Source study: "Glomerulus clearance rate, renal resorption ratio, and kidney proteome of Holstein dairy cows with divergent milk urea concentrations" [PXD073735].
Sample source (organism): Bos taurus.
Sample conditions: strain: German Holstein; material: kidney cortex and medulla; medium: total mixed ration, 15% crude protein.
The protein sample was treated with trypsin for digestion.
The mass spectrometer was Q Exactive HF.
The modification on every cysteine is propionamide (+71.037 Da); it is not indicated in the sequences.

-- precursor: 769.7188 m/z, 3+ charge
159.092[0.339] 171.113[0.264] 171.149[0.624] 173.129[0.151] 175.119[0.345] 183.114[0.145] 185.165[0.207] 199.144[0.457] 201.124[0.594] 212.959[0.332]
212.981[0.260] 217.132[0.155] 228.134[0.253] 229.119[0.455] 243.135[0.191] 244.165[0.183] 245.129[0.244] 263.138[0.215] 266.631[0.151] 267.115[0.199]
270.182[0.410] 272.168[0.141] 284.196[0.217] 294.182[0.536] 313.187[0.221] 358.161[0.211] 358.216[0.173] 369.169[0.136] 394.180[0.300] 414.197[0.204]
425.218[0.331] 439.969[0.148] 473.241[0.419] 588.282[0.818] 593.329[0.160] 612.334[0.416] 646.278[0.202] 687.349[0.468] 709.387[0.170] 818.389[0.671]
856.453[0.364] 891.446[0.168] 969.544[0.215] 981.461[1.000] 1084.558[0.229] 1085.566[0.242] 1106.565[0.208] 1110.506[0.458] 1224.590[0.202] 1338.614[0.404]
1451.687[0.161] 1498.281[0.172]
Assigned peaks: none made
Candidates, best first: not identified
Neutral mass: 2306.135 Da